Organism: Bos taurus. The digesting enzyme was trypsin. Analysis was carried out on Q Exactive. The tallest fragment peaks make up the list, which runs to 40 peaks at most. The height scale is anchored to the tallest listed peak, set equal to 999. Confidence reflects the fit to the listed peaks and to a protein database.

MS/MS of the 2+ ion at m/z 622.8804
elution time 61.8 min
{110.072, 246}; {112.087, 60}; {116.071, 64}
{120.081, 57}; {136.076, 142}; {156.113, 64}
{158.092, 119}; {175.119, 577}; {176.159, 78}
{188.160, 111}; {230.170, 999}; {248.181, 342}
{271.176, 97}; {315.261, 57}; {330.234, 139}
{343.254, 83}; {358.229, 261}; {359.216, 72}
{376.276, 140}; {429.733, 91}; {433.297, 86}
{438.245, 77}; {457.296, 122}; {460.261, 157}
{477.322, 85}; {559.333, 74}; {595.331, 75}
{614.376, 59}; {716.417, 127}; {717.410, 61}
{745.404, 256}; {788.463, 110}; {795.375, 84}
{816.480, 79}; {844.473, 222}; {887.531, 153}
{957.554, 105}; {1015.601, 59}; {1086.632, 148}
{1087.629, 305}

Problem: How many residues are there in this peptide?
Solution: Residue count: 10.

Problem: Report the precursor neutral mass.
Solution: It is 1243.746 Da, since (m/z − 1.00728) × 2 gives that value.

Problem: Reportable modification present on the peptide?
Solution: Modified: yes (a TMT 6/10/11-plex tag on the N-terminus).

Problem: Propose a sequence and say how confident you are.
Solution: [+229.1629]-QVSSGGVLLR
Chance of being right: 99%

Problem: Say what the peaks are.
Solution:
- y1, 175.12
- y8, 788.46
- y9, 887.53
- b1, 358.23
- b2, 457.30
- b6, 745.40
- b7, 844.47
- b8, 957.55
- y1-NH3, 158.09
- y2-NH3, 271.18
- a1, 330.23
- a6, 717.41
- a7, 816.48
- immonium R-NH3, 112.09
- tag ion, 230.17

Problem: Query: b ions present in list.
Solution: b1, b2, b6, b7 and b8.

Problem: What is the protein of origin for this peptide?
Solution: C1QC protein (C1QC, Q1RMH5), residues 230 to 239.

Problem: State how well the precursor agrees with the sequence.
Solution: Error +0.9 ppm vs. calculated m/z 622.8798.